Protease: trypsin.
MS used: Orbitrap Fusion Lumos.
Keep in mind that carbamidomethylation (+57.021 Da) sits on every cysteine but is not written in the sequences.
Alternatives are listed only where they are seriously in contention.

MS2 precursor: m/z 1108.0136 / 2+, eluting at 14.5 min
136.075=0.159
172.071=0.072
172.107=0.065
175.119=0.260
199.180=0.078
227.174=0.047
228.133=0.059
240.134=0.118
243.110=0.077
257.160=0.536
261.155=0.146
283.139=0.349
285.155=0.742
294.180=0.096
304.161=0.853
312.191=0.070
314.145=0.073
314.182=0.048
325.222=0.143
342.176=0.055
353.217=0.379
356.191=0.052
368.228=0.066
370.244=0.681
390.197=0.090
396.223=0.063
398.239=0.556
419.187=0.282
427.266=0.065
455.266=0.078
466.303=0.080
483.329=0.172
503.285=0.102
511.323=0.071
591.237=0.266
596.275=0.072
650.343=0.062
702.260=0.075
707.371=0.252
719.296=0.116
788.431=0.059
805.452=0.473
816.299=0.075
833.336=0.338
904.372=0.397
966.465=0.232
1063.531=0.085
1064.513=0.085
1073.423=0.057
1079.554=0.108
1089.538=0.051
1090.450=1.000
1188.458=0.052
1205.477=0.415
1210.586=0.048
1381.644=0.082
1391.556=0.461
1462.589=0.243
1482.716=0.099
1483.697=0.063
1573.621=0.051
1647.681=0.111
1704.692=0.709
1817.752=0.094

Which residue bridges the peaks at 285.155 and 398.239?
Here the gap is 113.084, a match for leucine or isoleucine (L/I) with its residue mass of 113.084.

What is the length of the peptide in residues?
It has 21 residues.

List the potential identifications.
GGGLLIGGQAWDWANQGDDER
Estimated probability: 0.99

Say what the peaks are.
175.119 → y1
304.161 → y2
419.187 → y3
591.237 → y5
719.296 → y6
833.336 → y7
904.372 → y8
1090.450 → y9
1205.477 → y10
1391.556 → y11
1462.589 → y12
1647.681 → y14
1704.692 → y15
172.071 → b3
285.155 → b4
398.239 → b5
511.323 → b6
702.260 → y6-NH3
1073.423 → y9-NH3
1188.458 → y10-NH3
1573.621 → y13-NH3
257.160 → a4
370.244 → a5
483.329 → a6
199.180 → int(LL-CO)
227.174 → int(LL)
228.133 → int(GGL)
243.110 → int(NQ)
314.145 → int(ANQ)
356.191 → int(IGGQ)

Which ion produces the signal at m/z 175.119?
You are looking at y1 at m/z 175.119, which corresponds to the last residue (R), charge 1+.

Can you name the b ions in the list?
b3, b4, b5 and b6.

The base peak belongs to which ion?
The ion at m/z 1090.450 is y9, corresponding to the last 9 residues (WANQGDDER), charge 1+.